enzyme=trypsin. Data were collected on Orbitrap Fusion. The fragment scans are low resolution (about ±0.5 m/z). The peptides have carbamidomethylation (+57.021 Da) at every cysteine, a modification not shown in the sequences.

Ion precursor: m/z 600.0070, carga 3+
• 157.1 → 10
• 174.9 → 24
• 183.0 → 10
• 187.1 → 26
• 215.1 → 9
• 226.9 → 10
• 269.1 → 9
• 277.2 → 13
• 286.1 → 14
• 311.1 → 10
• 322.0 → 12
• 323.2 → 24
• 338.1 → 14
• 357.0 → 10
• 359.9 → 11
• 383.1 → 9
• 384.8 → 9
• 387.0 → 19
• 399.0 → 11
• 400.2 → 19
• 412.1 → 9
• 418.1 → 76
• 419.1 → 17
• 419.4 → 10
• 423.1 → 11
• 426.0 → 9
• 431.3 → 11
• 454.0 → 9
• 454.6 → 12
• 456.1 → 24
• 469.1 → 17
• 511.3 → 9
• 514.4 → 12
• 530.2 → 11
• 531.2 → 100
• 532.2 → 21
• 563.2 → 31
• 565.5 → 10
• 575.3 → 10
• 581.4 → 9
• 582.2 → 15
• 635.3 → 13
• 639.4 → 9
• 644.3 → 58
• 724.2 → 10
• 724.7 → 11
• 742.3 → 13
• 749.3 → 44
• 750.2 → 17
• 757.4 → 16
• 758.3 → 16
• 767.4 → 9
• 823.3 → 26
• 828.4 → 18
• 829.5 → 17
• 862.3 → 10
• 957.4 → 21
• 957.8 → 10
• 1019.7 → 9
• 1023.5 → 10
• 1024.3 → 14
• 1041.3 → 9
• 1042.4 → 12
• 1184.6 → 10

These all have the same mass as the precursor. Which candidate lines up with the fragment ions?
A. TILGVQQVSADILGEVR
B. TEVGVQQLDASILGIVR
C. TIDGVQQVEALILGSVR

Candidate C. Matched b and y ions: 4 for A, 7 for B and 13 for C.

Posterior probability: 99%
Fragment assignments: 531.2 = y5 | 418.1 = y4 | 644.3 = y6 | 823.3 = b8-H2O | 187.1 = a2 | 174.9 = y1 | 957.4 = y9 | 532.2 = y5 iso1 | 387.0 = b4 | 828.4 = y8 | 419.1 = y4 iso1 | 757.4 = y7 | 742.3 = b7 | 724.2 = b7-H2O | 1184.6 = y11 | 1041.3 = b10 | 412.1 = b8-H2O++ | 215.1 = b2